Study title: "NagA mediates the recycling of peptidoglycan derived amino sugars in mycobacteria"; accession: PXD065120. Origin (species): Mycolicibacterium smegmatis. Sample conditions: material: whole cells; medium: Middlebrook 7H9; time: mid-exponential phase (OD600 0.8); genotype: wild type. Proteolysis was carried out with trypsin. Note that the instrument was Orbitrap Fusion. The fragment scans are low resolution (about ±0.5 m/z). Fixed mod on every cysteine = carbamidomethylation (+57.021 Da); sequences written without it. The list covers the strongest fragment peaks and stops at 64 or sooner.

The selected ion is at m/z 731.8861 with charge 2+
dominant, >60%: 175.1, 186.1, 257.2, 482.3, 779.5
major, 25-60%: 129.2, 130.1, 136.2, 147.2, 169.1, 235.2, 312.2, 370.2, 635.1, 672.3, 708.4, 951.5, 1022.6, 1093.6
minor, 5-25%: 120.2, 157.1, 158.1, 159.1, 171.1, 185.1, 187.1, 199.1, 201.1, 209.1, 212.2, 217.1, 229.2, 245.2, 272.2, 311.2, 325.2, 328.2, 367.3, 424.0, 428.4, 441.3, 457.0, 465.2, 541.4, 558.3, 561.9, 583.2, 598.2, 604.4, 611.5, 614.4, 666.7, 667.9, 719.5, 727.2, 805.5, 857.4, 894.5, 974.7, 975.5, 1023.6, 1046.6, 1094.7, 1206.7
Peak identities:
y(1)-H2O 157.1
a(2) or y(1)-NH3 158.1
b(2)-NH3 169.1
y(1) 175.1
b(2) 186.1
a(3) 229.2
b(3) 257.2
y(3)-H2O 367.3
b(4) 370.2
b(5) 441.3
y(4) 482.3
a(7) 541.4
y(5) 611.5
y(6) 708.4
y(7) 779.5
y(8) 894.5
y(9) 951.5
y(10) 1022.6
y(10) M+1 1023.6
y(11) 1093.6
y(11) M+1 1094.7
y(12) 1206.7
First choice: NAALAAGDAPEPPLR
Match probability: 99%
Monoisotopic mass: 1461.7576 Da
Precursor mass error: +0.0 ppm
Explained intensity: 46%
Cleavages seen: 11 of 14
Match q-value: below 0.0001
Species: Mycolicibacterium smegmatis
Neutral mass: 1461.758 Da
Residues whose order the peaks leave open: N1-A2, P12-L14